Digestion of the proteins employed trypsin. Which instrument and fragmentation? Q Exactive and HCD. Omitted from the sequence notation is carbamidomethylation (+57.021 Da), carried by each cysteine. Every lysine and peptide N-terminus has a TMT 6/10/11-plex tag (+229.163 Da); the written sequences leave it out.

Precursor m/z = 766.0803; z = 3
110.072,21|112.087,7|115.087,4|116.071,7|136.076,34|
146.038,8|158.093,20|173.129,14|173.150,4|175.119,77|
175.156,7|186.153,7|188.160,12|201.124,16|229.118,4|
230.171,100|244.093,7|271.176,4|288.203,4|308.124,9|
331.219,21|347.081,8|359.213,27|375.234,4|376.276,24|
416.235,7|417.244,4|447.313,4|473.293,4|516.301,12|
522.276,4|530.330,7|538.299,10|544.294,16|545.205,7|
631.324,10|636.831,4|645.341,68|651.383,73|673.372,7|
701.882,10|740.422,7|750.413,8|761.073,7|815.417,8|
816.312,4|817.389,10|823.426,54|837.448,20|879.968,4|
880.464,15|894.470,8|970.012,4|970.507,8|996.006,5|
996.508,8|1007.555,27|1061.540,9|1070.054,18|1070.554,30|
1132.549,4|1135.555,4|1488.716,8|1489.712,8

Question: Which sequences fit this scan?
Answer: EGQSGEKDIQDIYSIR
ID confidence: almost certain, 99%

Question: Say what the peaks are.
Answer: 230.171 (tag ion), 175.119 (y1), 651.383 (y5), 645.341 (b8²⁺), 823.426 (b11²⁺), 136.076 (imm(Y)), 359.213 (b1), 1007.555 (y8), 331.219 (a1), 158.093 (y1-NH3), 544.294 (b3), 201.124 (SI internal), 173.129 (SI-CO internal), 516.301 (a3), 538.299 (y4), 701.882 (b9²⁺), 631.324 (b4), 817.389 (b6), 894.470 (y7), 996.508 (b14-NH3²⁺), 416.235 (b2), 244.093 (QD internal), 740.422 (y10²⁺), 112.087 (imm(R-NH3)), 996.006 (b14-H2O²⁺), 636.831 (b8-NH3²⁺), 229.118 (DI internal), 288.203 (y2), 375.234 (y3), 879.968 (b12²⁺), 271.176 (y2-NH3), 473.293 (KD internal)

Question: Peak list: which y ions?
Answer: y1, y2, y3, y4, y5, y7, y8 and y10.

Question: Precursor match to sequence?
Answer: Error +3.4 ppm vs. calculated m/z 766.0777.